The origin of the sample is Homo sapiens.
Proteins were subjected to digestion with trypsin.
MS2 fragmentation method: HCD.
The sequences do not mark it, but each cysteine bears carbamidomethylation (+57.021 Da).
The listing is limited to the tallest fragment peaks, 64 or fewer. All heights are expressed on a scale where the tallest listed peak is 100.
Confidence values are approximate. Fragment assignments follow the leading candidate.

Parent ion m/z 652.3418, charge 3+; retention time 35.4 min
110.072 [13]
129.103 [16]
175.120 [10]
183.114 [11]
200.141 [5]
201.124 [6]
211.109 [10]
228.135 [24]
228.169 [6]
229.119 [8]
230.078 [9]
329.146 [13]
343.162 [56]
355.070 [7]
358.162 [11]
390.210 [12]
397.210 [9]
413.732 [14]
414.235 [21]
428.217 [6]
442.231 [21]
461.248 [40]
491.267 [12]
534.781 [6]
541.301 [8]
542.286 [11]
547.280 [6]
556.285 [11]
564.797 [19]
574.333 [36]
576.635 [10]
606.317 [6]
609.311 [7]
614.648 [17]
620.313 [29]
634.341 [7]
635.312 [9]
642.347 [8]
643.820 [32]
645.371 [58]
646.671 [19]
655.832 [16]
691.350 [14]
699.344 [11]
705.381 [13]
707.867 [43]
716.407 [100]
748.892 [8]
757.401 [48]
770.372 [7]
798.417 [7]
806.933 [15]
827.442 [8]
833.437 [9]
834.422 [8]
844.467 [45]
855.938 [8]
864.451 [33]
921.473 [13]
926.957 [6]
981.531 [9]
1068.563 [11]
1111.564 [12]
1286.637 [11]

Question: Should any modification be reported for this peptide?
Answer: Nope.

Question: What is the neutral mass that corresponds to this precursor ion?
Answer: Subtract 1.00728 from the m/z and multiply the result by 3: 1954.004 Da.

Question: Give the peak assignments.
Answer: 175.12 y1 | 390.21 y3 | 461.25 y4 | 574.33 y5 | 645.37 y6 | 716.41 y7 | 844.47 y8 | 981.53 y9 | 491.27 y9²⁺ | 1068.56 y10 | 534.78 y10²⁺ | 1286.64 y12 | 643.82 y12²⁺ | 707.87 y13²⁺ | 541.30 b5 | 1111.56 b10 | 556.29 b10²⁺ | 620.31 b11²⁺ | 655.83 b12²⁺ | 691.35 b13²⁺ | 827.44 y8-NH3 | 413.73 y8-H2O²⁺ | 635.31 y12-NH3²⁺ | 699.34 y13-NH3²⁺ | 547.28 b10-H2O²⁺ | 646.67 precursor-NH3³⁺ | 201.12 internal DI-CO | 229.12 internal DI | 110.07 immonium H

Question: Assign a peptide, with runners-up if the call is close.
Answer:
- GDIVRKSMSHQAAIASQR - 90%

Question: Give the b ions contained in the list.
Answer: b5, b10, b11, b12 and b13.